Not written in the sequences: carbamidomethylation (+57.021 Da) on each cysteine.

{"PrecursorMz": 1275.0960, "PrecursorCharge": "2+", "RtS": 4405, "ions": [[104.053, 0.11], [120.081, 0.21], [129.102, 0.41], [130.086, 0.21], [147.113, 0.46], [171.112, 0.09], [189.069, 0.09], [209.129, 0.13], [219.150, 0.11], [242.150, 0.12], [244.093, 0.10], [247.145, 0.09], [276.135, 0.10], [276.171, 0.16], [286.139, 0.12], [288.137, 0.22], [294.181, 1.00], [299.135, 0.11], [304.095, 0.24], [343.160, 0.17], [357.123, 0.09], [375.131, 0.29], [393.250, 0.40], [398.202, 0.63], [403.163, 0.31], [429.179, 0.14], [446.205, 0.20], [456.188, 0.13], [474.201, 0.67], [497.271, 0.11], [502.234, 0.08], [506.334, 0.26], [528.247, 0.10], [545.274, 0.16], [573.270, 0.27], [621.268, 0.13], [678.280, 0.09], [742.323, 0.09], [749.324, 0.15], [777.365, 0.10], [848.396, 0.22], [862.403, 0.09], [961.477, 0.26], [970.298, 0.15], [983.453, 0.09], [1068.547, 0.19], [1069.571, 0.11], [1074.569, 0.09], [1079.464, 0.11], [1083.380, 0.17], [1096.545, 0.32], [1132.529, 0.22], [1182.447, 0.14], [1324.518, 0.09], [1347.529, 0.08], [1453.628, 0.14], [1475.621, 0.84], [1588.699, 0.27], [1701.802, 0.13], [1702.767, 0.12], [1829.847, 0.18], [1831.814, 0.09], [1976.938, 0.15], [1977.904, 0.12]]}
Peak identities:
104.053	imm(M)
120.081	imm(F)
129.102	y1-H2O
130.086	y1-NH3
147.113	y1
171.112	b2
189.069	GM internal
219.150	VF-CO internal
242.150	QL internal
244.093	ADG internal
247.145	VF internal
276.135	FGA internal
276.171	y2-H2O
286.139	b3
288.137	GMV internal
294.181	y2
304.095	DGM internal
343.160	b4
375.131	ADGM internal
393.250	y3
403.163	DGMV internal
446.205	a5
456.188	b5-H2O
474.201	b5
506.334	y4
545.274	a6
573.270	b6
777.365	b8
848.396	b9
961.477	b10
1074.569	b11
1132.529	y20 2+
1475.621	y12
1588.699	y13
1701.802	y14
1829.847	y16
1976.938	y17
Top hit: VADGMVFGALLPCEECSGQLVFK with a sodium ion in place of a proton (+21.982 Da); the site is not settled
Conf.: 0.90
Organism: Homo sapiens | Precursor neutral mass: 2548.177 Da

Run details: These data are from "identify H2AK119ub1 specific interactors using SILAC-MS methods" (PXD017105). Sample origin: Homo sapiens. The study seeks nuclear proteins that bind specifically to nucleosomes carrying H2A lysine 119 monoubiquitination. Immobilised unmodified H2A or H2AK119ub1 mononucleosomes were incubated with SILAC light or heavy 293T nuclear extracts, and the pull-downs were combined and analysed in forward and label-swapped reverse experiments, each in duplicate. Recorded for this sample: strain: HEK293T; material: nuclear extract pull-down; extract: mononucleosome pull-down, in-gel digest; bait: H2AK119ub1 mononucleosome and unmodified H2A mononucleosome mixed. Digest: trypsin. The peptide ions were fragmented by HCD; the mass spectrometer was Q Exactive.